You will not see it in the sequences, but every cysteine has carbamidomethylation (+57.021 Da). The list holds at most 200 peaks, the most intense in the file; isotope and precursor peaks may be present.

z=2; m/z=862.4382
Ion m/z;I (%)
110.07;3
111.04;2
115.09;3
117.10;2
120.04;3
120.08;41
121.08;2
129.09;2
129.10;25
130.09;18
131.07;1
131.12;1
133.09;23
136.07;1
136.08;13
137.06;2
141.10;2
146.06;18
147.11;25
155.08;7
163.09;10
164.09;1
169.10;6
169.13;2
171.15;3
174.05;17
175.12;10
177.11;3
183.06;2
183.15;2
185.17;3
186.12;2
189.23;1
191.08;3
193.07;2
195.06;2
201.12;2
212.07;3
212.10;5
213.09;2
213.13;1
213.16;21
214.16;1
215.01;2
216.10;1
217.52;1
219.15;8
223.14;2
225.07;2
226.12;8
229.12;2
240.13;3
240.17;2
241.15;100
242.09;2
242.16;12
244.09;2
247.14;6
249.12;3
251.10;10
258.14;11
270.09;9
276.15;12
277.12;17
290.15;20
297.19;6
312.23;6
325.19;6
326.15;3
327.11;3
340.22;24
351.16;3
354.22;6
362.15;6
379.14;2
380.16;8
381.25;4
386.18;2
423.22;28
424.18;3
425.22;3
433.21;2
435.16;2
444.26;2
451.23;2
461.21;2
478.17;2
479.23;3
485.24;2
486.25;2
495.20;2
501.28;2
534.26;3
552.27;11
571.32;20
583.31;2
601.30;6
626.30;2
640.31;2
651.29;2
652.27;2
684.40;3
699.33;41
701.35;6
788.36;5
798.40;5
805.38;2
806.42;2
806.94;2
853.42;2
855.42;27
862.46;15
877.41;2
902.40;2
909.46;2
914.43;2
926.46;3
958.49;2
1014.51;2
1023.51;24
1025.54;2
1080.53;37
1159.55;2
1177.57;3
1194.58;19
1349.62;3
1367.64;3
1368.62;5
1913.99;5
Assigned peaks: 120.08: immonium F, 699.33: y5, 1080.53: y10, 423.22: y3, 855.42: y7, 129.10: y1-H2O, 147.11: y1, 1023.51: y9, 213.16: b2, 1194.58: y11, 130.09: y1-NH3, 276.15: y2, 258.14: y2-H2O, 226.12: int GPA, 312.23: b3, 701.35: b6, 325.19: int PAGV, 601.30: int PAGVFE, 185.17: a2, 534.26: y4-H2O, 121.08: immonium F isotope, 433.21: int GVFE, 1025.54: b10, 853.42: parent-H2O++, 214.16: b2 isotope
Putative peptide: VIVW(diox)NGPAGVFEFEK (high)
Explained intensity: 40%
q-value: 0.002

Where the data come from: Species listed for the study: Spodoptera frugiperda and Trichoplusia ni. Conditions of this sample: strain: Sf21; material: cells; extract: tryptic peptides, high pH reversed-phase prefractionated; method: MaxQuant Andromeda peak list, HCD FTMS. The protease used was trypsin. Peaks come from MaxQuant's processed lists, in which most multiply charged fragments are given as 1+.